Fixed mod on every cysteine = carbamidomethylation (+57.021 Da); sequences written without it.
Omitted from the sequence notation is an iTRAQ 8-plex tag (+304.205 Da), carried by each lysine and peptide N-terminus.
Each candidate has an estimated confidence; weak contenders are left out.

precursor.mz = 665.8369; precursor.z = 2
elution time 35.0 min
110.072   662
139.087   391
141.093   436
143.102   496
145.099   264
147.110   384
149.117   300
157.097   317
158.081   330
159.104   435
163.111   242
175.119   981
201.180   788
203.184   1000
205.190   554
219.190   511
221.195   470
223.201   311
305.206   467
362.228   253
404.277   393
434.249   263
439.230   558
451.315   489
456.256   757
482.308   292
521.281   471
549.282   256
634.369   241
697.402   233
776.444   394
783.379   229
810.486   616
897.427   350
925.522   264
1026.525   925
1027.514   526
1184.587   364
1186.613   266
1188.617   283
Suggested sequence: ENFSCLTR, probability 90%
Modified residues: only the fixed ones; Chemical formula: C49[13C]7H91N16[15N]O18S; Precursor error: -4.6 ppm; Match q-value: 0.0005
What each peak is: 175.119 = y1, 434.249 = b1, 549.282 = y4, 783.379 = y6, 897.427 = y7
Probably mixed in: TDLAAVPPSR/2 at m/z 665.88, with 456.256 = y4, 634.369 = b3, 697.402 = y7, 776.444 = b5, 810.486 = y8

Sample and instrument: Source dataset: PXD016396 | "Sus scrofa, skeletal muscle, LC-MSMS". The sample analysed here came from Sus scrofa domesticus. Recorded for this sample: run type: fraction series; strain: Duroc x Landrace x Large White crossbred; material: longissimus dorsi skeletal muscle; multiplexed diets: control (1.31% lysine), lysine deficiency (0.83% lysine), lysine rescue, pooled reference; fraction: 14. The proteins underwent trypsin digestion. Tandem mass spectra were obtained on Orbitrap Fusion by means of HCD fragmentation.